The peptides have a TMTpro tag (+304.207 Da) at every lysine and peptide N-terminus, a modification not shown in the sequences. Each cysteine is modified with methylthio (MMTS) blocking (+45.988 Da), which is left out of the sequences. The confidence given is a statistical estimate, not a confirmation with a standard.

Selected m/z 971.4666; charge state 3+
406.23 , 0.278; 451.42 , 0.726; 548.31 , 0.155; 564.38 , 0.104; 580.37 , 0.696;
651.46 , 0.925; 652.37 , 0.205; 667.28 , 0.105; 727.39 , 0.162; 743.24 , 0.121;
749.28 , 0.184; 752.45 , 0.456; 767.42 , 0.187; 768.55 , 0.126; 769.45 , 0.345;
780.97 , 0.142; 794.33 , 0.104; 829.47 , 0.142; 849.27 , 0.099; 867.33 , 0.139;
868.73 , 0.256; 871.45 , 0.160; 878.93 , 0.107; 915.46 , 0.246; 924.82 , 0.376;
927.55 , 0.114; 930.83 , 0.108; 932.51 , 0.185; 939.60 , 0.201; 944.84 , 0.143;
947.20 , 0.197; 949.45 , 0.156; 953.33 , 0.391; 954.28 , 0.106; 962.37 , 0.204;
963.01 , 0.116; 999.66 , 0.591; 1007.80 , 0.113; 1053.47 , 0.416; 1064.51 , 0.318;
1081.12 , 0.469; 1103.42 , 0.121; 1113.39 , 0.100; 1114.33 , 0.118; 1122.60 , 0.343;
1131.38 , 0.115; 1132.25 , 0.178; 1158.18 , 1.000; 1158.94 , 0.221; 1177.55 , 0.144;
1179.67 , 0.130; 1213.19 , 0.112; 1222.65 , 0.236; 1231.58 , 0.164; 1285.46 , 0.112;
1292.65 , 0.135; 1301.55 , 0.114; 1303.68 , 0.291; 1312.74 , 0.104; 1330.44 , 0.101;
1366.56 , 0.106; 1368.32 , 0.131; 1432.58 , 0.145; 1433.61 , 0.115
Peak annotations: 406.23 = b1 | 451.42 = y1 | 580.37 = y2 | 651.46 = y3 | 652.37 = y3 iso1 | 752.45 = y4 | 767.42 = b11++ | 868.73 = b13++ | 915.46 = y5 | 924.82 = b14++ | 999.66 = b15++ | 1053.47 = b7 | 1064.51 = y6 | 1081.12 = b16++ | 1122.60 = b8-H2O or b17-H2O++ | 1158.18 = b18-H2O++ | 1177.55 = y7 | 1222.65 = b19-H2O++ | 1231.58 = b19++ | 1292.65 = y8 | 1303.68 = b9
Peptide candidates: {"TPQASTYSYETSDLCYTAEK": 0.99}
Mods: only the fixed ones
Formula: C114[13C]14H196N24[15N]4O44S2
Explained intensity: 57%
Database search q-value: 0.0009
Source protein: Microtubule-associated protein 1B (MAP1B, P46821)
Location: 2051-2070
Species: Homo sapiens
Measured neutral mass: 2911.378 Da

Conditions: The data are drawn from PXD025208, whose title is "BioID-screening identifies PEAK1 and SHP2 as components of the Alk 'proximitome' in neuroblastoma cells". Material from Homo sapiens was analysed. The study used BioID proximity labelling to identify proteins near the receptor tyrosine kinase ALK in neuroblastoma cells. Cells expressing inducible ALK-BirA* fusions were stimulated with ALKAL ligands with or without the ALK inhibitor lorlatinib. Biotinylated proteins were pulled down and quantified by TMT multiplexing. Conditions of this sample: strain: neuroblastoma cell line expressing inducible ALK-BirA*; material: cells; extract: streptavidin pull-down of biotinylated proteins. Peptides were produced with trypsin as the protease. Instrument used: Orbitrap Fusion Lumos. Fragmentation used: CID. Fragment m/z values are accurate only to about 0.5.